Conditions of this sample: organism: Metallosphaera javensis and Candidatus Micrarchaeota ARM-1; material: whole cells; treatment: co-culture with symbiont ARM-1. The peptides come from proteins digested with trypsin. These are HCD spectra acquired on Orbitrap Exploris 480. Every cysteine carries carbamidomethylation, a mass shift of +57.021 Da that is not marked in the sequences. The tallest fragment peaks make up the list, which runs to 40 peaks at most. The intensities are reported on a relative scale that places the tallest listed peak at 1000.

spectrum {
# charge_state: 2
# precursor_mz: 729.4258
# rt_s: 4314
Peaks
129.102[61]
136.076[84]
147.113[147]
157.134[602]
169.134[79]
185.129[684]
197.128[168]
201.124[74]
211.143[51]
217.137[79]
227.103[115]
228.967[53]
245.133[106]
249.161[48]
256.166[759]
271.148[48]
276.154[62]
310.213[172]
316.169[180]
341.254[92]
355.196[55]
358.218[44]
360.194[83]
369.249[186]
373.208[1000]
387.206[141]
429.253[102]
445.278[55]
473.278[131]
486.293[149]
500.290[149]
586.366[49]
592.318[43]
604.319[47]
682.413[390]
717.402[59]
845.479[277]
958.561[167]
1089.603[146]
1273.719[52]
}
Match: AIALMLYPVIPEK (0.99)
Modifications: none
Chemical formula: C70H116N14O17S
Matched intensity: 91%
Bond coverage: 10 of 12
Observed mass: 1456.837 Da
Peak annotations: 147.113 -> y1, 276.154 -> y2, 373.208 -> y3, 486.293 -> y4, 682.413 -> y6, 845.479 -> y7, 958.561 -> y8, 1089.603 -> y9, 1273.719 -> y11, 185.129 -> b2, 256.166 -> b3, 369.249 -> b4, 500.290 -> b5, 129.102 -> y1-H2O, 355.196 -> y3-H2O, 157.134 -> a2, 341.254 -> a4, 169.134 -> PV-CO internal, 197.128 -> PV internal, 211.143 -> IP internal, 217.137 -> LM-CO internal, 227.103 -> PE internal, 245.133 -> LM internal, 310.213 -> PVI internal, 316.169 -> ALM internal, 358.218 -> LML internal, 360.194 -> YPV internal, 429.253 -> IALM internal, 473.278 -> LYPV internal, 136.076 -> Imm-Y